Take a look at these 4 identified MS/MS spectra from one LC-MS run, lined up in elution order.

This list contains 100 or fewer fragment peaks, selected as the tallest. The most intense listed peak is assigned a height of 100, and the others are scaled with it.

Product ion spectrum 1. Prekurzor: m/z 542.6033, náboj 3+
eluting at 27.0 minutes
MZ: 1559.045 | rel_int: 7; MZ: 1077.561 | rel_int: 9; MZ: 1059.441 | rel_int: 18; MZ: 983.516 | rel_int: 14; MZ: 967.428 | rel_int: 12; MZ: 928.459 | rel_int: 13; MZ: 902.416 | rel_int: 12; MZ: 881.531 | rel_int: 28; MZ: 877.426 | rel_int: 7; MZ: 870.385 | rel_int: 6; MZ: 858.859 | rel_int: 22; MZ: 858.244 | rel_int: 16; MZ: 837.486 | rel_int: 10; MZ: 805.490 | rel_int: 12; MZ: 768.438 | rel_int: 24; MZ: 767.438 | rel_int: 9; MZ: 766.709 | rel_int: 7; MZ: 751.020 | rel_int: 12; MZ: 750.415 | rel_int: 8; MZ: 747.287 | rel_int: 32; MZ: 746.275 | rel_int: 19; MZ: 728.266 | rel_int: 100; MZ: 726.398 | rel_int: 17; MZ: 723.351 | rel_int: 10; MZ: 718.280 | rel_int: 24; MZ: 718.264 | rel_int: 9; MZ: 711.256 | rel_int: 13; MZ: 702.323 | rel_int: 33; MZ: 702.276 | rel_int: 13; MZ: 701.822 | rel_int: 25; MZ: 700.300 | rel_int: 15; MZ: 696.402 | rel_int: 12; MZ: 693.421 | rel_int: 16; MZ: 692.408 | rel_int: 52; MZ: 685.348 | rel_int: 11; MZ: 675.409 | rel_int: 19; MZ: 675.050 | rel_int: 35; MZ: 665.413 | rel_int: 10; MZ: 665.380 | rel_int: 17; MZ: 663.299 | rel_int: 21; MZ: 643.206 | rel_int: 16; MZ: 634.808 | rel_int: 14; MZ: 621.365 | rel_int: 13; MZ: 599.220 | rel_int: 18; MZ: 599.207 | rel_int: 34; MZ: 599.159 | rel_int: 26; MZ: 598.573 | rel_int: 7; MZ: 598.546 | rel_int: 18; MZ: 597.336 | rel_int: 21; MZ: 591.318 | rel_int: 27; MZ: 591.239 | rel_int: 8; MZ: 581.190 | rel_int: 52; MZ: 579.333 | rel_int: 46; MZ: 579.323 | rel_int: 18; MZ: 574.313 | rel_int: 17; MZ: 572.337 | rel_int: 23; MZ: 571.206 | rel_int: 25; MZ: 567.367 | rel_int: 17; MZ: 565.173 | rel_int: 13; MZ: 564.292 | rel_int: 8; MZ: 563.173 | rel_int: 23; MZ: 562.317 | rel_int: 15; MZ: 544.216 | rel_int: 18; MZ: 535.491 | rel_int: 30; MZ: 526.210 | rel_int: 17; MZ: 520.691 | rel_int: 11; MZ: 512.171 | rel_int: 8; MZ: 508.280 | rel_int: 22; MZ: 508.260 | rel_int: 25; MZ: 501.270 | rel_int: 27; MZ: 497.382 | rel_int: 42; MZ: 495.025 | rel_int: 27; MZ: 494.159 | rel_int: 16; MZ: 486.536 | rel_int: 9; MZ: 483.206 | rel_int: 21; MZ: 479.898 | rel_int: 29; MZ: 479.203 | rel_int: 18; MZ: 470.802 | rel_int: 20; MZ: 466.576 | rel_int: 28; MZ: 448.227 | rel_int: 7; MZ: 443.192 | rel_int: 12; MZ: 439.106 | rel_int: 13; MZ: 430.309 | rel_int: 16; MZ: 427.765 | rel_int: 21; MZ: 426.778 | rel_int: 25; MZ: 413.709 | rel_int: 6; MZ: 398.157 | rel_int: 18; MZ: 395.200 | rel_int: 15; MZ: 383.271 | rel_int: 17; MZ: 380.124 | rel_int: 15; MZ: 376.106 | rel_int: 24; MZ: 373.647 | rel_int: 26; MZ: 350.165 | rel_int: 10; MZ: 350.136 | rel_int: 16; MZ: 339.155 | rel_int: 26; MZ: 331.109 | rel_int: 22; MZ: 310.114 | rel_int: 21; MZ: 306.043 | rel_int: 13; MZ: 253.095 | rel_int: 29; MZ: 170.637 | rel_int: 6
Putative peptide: DHGSDSFLAEHKLLG
Chance of being right: 0.99
Elemental formula: C71H108N20O24
Share of listed intensity explained: 21%
Protein: Peptidyl-prolyl cis-trans isomerase FKBP3 (Fkbp3, Q62446)
Precursor neutral mass: 1624.788 Da
Peak labels:
430.309 y4
567.367 y5
696.402 y6
767.438 y7
253.095 b2
310.114 b3
512.171 b5
599.207 b6
746.275 b7
373.647 b7(2+)
1059.441 b10
750.415 y7-NH3
494.159 b5-H2O
581.190 b6-H2O
728.266 b7-H2O
718.280 a7

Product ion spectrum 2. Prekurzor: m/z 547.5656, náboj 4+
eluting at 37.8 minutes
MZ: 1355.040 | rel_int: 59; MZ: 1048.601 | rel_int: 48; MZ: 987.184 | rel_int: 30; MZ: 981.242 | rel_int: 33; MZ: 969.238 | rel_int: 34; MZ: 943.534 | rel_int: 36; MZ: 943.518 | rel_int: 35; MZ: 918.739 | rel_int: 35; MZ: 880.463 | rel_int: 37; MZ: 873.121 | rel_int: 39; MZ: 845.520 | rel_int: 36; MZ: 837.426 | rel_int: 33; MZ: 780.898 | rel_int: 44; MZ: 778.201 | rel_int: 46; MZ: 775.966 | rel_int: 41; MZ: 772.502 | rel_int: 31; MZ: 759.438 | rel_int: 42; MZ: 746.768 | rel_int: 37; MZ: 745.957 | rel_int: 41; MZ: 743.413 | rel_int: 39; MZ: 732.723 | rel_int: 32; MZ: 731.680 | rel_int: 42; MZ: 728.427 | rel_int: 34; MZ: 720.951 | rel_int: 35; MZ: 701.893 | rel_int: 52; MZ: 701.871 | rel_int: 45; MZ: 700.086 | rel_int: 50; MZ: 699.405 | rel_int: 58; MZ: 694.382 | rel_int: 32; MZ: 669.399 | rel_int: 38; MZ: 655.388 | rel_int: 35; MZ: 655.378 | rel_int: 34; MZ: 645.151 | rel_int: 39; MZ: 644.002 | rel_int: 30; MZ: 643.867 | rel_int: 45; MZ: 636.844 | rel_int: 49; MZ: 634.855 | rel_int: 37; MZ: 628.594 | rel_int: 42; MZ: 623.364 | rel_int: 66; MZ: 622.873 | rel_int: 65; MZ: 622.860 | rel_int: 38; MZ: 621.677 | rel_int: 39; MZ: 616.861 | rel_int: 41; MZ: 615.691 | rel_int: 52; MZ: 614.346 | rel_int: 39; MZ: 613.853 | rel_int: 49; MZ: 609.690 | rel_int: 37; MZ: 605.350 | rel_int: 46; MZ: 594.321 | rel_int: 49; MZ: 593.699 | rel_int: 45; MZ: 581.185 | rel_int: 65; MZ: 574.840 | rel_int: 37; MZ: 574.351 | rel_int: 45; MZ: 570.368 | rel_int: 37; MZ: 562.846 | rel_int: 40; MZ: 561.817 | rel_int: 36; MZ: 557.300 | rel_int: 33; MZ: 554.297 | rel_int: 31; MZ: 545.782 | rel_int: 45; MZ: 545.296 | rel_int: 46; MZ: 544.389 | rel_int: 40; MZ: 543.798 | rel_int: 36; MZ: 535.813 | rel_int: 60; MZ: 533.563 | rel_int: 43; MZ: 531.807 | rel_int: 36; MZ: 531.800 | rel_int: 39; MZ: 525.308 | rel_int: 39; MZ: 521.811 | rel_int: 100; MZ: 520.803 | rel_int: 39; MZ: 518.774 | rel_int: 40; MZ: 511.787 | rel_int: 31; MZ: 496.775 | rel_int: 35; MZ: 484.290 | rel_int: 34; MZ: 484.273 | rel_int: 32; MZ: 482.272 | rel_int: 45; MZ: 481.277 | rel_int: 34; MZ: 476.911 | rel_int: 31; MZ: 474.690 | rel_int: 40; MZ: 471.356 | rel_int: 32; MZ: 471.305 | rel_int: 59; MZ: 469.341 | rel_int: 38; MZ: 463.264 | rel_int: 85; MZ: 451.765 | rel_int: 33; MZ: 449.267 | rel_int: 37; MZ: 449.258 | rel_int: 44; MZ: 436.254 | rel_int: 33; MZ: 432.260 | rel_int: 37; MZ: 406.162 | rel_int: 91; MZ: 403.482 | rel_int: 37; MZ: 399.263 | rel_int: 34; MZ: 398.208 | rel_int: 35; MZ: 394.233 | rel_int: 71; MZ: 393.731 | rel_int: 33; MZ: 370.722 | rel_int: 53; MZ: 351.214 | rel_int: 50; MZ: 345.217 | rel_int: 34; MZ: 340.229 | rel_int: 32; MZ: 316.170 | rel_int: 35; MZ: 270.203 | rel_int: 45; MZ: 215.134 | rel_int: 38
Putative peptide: GSAKAKELASPVFEEVKKLVG
Chance of being right: 0.90
Elemental formula: C99H167N25O30
Share of listed intensity explained: 17%
Protein: Tryptophan--tRNA ligase, mitochondrial (Wars2, Q9CYK1)
Precursor neutral mass: 2186.233 Da
Peak labels:
544.389 y5
772.502 y7
1048.601 y9
574.351 y10(2+)
622.860 y11(2+)
701.893 y13(2+)
943.518 b10
643.867 b13(2+)
399.263 y4-NH3
613.853 y11-H2O(2+)
614.346 y11-NH3(2+)
398.208 b5-NH3
525.308 b6-H2O
463.264 b10-H2O(2+)
511.787 b11-H2O(2+)
561.817 b12-NH3(2+)
634.855 b13-H2O(2+)

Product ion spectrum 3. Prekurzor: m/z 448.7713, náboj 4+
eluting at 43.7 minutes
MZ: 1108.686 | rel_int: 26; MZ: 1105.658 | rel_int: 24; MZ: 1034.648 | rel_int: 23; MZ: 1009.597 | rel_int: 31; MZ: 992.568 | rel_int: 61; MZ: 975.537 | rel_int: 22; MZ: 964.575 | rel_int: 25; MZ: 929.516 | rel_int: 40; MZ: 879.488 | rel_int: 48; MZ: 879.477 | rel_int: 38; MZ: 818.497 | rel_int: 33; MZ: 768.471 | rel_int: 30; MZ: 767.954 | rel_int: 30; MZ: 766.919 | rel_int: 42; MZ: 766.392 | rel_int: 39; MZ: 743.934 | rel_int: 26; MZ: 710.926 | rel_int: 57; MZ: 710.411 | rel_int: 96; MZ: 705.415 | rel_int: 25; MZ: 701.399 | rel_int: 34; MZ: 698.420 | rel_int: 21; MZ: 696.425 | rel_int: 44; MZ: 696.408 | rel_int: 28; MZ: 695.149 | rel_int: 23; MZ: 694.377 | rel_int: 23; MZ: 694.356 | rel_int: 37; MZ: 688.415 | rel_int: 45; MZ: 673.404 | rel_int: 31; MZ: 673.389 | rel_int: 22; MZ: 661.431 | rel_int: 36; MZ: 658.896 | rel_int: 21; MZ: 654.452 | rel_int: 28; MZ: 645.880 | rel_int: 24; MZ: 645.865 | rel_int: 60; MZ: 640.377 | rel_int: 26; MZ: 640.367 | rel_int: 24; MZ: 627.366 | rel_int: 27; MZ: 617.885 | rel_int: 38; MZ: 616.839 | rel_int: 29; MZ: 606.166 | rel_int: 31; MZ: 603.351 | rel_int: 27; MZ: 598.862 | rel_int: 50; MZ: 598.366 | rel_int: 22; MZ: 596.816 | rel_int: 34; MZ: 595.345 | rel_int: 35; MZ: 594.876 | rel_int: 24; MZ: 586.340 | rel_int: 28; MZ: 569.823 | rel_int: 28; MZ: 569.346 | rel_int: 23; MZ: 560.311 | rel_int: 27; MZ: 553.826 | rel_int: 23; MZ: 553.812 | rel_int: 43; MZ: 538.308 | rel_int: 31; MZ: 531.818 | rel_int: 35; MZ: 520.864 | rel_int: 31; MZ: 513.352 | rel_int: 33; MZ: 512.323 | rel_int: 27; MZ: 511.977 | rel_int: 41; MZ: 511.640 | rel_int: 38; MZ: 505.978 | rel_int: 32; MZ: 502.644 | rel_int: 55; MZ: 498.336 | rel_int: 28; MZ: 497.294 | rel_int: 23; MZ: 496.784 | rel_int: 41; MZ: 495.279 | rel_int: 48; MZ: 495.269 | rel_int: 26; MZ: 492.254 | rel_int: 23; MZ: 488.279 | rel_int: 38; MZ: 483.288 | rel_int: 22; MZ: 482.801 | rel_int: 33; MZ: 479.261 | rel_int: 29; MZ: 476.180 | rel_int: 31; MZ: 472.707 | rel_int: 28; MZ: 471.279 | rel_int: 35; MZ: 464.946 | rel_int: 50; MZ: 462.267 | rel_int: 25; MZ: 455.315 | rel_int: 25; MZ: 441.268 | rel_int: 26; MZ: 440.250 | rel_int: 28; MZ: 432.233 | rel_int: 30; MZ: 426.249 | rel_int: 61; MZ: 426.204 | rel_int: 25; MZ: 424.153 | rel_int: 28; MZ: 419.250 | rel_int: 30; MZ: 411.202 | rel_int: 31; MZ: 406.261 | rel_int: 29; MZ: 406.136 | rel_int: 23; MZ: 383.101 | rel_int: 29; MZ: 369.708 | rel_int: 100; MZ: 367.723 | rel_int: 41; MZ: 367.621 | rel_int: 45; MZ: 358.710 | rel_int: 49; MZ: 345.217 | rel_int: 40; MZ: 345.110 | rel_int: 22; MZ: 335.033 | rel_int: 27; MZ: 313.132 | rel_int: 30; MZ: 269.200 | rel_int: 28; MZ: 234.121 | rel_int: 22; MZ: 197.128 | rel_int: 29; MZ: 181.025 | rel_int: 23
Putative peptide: IGKRNFYIIKWLQL
Chance of being right: 0.99
Elemental formula: C88H138N22O18
Share of listed intensity explained: 18%
Protein: Tyrosine--tRNA ligase, mitochondrial (Yars2, Q8BYL4)
Precursor neutral mass: 1791.056 Da
Peak labels:
455.315 b4
569.346 b5
358.710 b6(2+)
879.488 b7
440.250 b7(2+)
992.568 b8
496.784 b8(2+)
1105.658 b9
710.411 b11(2+)
511.640 b12(3+)
698.420 b6-H2O
975.537 b8-NH3
488.279 b8-NH3(2+)
701.399 b11-H2O(2+)
964.575 a8
511.977 b12(3+)+i

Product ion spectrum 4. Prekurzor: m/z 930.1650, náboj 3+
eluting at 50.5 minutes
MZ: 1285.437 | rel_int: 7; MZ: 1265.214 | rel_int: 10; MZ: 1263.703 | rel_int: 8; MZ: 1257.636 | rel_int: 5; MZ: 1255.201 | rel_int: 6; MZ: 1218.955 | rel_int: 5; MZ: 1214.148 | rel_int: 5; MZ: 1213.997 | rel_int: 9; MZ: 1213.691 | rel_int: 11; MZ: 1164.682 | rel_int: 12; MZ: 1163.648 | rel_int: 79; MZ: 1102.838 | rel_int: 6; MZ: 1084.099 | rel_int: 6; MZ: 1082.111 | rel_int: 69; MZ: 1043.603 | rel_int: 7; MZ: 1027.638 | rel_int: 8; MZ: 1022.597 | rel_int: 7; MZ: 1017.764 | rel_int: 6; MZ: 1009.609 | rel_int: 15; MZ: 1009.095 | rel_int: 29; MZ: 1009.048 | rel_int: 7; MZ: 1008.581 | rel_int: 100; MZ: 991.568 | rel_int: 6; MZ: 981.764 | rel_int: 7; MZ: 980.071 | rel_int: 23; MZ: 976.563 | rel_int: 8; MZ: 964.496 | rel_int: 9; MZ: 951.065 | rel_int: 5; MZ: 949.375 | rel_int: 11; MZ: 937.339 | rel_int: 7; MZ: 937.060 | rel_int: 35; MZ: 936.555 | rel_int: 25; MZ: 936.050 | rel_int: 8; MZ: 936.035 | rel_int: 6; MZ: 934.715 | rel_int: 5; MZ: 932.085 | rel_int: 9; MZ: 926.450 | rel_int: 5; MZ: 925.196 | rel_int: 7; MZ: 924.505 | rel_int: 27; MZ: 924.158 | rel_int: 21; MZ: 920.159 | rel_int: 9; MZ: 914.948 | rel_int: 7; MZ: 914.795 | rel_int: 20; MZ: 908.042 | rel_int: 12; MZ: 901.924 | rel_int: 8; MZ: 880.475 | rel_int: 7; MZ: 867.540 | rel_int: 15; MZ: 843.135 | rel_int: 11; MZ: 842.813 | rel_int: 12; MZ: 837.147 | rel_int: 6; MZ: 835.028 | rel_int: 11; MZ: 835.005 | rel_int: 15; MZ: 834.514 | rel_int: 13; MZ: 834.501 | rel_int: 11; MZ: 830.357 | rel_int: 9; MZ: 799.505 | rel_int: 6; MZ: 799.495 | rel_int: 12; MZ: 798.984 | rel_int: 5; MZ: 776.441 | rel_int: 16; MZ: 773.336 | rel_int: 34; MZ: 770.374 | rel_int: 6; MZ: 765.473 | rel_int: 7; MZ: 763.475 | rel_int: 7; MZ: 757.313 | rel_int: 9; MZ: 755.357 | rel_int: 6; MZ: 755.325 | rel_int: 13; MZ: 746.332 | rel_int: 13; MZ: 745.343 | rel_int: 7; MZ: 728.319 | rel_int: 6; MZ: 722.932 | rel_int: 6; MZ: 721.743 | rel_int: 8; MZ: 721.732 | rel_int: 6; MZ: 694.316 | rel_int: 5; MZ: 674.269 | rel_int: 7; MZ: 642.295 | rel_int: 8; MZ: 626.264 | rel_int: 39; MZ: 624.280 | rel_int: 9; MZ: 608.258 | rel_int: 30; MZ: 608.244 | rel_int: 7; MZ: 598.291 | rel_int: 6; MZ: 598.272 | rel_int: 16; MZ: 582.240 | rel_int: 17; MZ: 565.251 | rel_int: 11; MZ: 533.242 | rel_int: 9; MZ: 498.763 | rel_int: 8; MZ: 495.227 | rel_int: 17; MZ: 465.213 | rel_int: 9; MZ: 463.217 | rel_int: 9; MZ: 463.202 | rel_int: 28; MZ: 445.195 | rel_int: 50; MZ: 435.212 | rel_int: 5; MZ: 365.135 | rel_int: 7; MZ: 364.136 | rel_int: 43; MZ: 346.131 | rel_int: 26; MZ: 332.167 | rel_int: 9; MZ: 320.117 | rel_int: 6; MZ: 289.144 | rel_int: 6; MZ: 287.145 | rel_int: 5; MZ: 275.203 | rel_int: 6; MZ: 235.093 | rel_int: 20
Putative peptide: MMTVYFGSGFAAPFFIVRHQLLKK
Chance of being right: 0.99
Elemental formula: C134H202N32O29S2
Share of listed intensity explained: 52%
Protein: Cytochrome c oxidase subunit 7C, mitochondrial (Cox7c, P17665)
Precursor neutral mass: 2787.473 Da
Peak labels:
275.203 y2
763.475 y12(2+)
798.984 y13(2+)
834.514 y14(2+)
908.042 y15(2+)
936.555 y16(2+)
980.071 y17(2+)
1008.581 y18(2+)
1082.111 y19(2+)
1163.648 y20(2+)
1263.703 y22(2+)
364.136 b3
463.202 b4
626.264 b5
773.336 b6
830.357 b7
1257.636 b22(2+)
1255.201 y22-NH3(2+)
445.195 b4-H2O
608.258 b5-H2O
755.325 b6-H2O
235.093 a2
435.212 a4
598.272 a5
745.343 a6
924.158 parent-H2O(3+)
495.227 int(MTVY)
937.060 y16(2+)+i

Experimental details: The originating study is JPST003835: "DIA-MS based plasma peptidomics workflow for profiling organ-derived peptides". The sample was sourced from Mus musculus. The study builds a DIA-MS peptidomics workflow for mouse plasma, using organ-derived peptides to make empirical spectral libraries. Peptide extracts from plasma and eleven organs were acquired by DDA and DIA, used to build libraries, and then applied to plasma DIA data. Conditions of this sample: material: liver; extract: endogenous peptide extract. No digest: the peptides were measured without adding a protease. Acquired on timsTOF HT.